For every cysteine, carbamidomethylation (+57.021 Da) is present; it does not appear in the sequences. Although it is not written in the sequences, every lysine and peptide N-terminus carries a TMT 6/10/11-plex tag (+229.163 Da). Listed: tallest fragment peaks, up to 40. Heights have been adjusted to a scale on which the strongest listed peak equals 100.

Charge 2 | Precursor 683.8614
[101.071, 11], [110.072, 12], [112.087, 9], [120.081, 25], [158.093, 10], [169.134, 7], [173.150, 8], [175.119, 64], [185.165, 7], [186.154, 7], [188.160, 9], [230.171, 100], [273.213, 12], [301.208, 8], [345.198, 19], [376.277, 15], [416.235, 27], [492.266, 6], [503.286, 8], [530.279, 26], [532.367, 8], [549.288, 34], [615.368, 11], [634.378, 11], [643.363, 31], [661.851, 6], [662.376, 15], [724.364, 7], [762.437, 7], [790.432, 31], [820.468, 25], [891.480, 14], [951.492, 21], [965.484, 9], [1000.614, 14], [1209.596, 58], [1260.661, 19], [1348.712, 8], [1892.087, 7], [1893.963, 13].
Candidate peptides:
1. ADNIFTATER - 0.99
Formula: C56[13C]4H96N15[15N]O20 | Theoretical neutral mass: 1365.7091 Da | Precursor mass error: -0.6 ppm | Bond coverage: 7 of 9 | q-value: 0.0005 | From protein: GTP-binding protein 8 (GTPBP8, Q8N3Z3) | Protein positions: 81-90 | Organism: Homo sapiens | Order not fixed by the main ion series: A7-E9
Peak identities: 230.171 whole tag, 175.119 y1+, 643.363 b4+, 790.432 b5+, 416.235 b2+, 530.279 b3+, 120.081 F immonium, 951.492 y8+, 891.480 b6+, 273.213 a1+, 615.368 a4+, 158.093 y1-NH3+, 112.087 R-NH3 immonium, 301.208 b1+, 724.364 y6+, 762.437 a5+

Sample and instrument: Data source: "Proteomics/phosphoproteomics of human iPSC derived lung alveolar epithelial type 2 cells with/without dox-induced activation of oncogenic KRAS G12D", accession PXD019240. The material is from Homo sapiens. Sample conditions: strain: iPSC line with NKX2-1 GFP and SFTPC tdTomato reporters; material: iPSC-derived alveolar epithelial type 2 cells; genotype: doxycycline-inducible KRAS G12D in AAVS1; extract: whole proteome; tmt mix: doxycycline vs vehicle. The protease here was trypsin. The peptides were measured on Q Exactive HF-X. Peaks come from MaxQuant's processed lists, in which most multiply charged fragments are given as 1+.